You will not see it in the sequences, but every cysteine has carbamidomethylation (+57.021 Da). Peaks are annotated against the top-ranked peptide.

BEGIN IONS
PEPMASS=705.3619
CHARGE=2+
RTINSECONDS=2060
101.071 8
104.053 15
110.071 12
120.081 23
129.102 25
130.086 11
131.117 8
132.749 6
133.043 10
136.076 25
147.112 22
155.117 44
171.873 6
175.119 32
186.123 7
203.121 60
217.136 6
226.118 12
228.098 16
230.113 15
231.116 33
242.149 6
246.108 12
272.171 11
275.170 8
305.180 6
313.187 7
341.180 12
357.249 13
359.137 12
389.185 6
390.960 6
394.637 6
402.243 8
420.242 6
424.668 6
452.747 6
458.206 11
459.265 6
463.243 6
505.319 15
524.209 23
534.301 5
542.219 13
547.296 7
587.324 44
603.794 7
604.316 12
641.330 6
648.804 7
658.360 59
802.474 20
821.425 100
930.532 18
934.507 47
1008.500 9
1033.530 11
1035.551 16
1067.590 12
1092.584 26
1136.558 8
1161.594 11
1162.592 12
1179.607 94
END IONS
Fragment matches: y1 (175.119) | y3 (402.243) | y5 (587.324) | y6 (658.360) | y7 (821.425) | y8 (934.507) | y9 (1035.551) | y10 (1092.584) | y11 (1179.607) | b2 (231.116) | y6-NH3 (641.330) | y11-H2O (1161.594) | y11-NH3 (1162.592) | b5-H2O (458.206) | a2 (203.121) | internal SGT-H2O (228.098) | internal SGT (246.108) | immonium Q (101.071) | immonium M (104.053) | immonium Y (136.076)
Call: VMSGTLYAGQQVR, firm
Molecular formula: C60H100N18O19S
Mass error: -2.9 ppm
Explained intensity: 56%
Cleavages seen: 9 of 12
Measured neutral mass: 1408.709 Da
Residues whose order the peaks leave open: V1-M2, G9-Q10, Q11-V12

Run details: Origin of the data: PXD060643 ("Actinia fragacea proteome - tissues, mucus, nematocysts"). Sampled organism(s): Actinia fragacea. Sample details: material: nematocysts; extract: SDT buffer protein extract, trypsin digest. Proteins were proteolysed with trypsin. Spectra from Q Exactive HF.